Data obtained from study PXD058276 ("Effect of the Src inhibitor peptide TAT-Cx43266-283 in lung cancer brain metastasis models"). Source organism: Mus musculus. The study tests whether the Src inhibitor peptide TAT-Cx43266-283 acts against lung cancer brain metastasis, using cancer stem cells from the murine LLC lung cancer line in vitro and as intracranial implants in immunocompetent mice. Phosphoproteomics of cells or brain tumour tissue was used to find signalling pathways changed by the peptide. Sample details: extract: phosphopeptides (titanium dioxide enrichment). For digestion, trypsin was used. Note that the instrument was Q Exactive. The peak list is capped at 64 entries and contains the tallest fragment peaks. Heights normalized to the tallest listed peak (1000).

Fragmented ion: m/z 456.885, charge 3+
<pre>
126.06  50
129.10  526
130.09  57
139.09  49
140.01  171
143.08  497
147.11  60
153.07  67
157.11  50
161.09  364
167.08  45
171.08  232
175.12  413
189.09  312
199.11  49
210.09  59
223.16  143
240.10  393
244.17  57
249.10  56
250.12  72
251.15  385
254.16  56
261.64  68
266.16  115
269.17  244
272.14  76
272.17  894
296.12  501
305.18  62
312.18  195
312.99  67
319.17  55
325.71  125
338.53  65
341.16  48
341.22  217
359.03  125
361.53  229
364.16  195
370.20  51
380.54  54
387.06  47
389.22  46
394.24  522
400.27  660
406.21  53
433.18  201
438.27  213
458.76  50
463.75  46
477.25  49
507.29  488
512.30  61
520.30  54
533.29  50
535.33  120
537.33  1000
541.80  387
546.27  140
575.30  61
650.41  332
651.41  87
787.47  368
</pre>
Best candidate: STS(+79.97)PEHLHKPR, probability 99%
Chemical formula: C55H90N19O20P
Calculated mass: 1367.6347 Da
Matched intensity: 60%
Measured neutral mass: 1367.633 Da
Marked peaks: 175.12 is y1 | 272.17 is y2 | 400.27 is y3 | 537.33 is y4 | 269.17 is y4++ | 650.41 is y5 | 325.71 is y5++ | 787.47 is y6 | 394.24 is y6++ | 458.76 is y7++ | 507.29 is y8++ | 338.53 is y8+++ | 189.09 is b2 | 157.11 is y1-H2O | 254.16 is y2-H2O | 520.30 is y4-NH3 | 541.80 is y9-H3PO4++ | 171.08 is b2-H2O | 161.09 is a2 | 223.16 is HL-CO internal | 251.15 is HL internal | 266.16 is HK internal | 364.16 is PEH internal | 477.25 is PEHL internal